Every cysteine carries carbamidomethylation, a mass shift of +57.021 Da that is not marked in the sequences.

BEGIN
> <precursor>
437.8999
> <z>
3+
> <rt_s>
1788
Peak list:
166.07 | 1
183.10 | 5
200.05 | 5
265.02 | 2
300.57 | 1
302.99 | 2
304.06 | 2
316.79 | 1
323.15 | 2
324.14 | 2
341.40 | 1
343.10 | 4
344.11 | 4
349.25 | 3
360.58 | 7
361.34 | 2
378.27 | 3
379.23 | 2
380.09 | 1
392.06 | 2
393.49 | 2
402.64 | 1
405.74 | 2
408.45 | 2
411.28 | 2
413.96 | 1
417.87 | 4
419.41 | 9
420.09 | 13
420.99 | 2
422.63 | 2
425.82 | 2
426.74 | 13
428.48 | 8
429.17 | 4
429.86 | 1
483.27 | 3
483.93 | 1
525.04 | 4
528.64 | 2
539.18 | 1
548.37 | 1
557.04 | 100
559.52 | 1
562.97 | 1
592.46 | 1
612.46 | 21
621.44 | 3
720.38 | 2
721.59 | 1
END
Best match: AQFMDIIAM(+15.99)KK
Probability: 90%
Alternative assignments: AQFM(+15.99)DIIAMKK - 5%
Mods: oxidation on M9 | Calculated monoisotopic mass: 1310.6727 Da | Explained intensity: 44% | Backbone bonds with an ion: 3 of 10 | Protein match: 73 kDa paraflagellar rod protein (PFRC, Q26789) | Residues: 101-111 | Measured neutral mass: 1310.678 Da | Order not shown by the fragments: A1-Q2, D5-K11
Matched peaks for the first candidate: 183.10 -> b2-NH3+, 200.05 -> b2+, 417.87 -> y7++, 483.27 -> y8++, 557.04 -> y9++

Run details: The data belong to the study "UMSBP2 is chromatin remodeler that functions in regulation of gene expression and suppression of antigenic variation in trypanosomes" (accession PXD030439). The material is from Trypanosoma brucei. Recorded for this sample: material: cell lysate; treatment: affinity pull-down with TbUMSBP2 bait; extract: high-salt eluate, SDS-PAGE gel band, tryptic digest. For digestion, trypsin was used. Measured on LTQ Orbitrap (CID). Fragment tolerance: 0.5 m/z.